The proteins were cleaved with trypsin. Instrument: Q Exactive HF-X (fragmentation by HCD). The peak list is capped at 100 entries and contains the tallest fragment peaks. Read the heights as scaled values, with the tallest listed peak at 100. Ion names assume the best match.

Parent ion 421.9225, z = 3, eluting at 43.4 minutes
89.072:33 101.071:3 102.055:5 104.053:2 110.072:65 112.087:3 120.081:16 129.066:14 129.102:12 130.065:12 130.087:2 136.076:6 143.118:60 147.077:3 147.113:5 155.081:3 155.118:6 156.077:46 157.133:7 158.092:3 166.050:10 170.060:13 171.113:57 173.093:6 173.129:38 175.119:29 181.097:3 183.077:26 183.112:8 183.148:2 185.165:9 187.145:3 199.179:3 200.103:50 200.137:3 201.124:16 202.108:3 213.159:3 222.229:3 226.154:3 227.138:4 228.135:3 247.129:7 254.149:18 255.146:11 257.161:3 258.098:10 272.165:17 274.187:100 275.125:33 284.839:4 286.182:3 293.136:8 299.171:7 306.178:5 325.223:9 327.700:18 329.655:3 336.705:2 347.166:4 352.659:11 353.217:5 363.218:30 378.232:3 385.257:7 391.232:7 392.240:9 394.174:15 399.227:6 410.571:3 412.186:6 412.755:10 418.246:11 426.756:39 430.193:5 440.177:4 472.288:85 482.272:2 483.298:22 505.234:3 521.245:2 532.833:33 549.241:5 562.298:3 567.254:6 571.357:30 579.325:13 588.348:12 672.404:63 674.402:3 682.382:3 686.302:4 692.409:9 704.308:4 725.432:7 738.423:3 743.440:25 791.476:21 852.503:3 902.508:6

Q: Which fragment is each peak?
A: imm. Q (101.07), imm. R-17 (112.09), y1-17 (158.09), y1 (175.12), b2-17 (183.08), b2 (200.10), y2-17 (257.16), y2 (274.19), b3 (299.17), y6(2+) (378.23), y7-17(2+) (418.25), y7(2+) (426.76), int. PLRD (482.27), y8(2+) (483.30), y9(2+) (532.83), int. PPLRD (579.33), b6-18 (588.35), y6-17 (738.42), y7 (852.50)

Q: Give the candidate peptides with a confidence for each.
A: AQVLPPLRDVR
Chance of being right: 0.99
Another precursor seems to contribute: VATVSLPR (2+), giving b2 (171.11), y3 (385.26), y4 (472.29), y5 (571.36), y6 (672.40), y7 (743.44)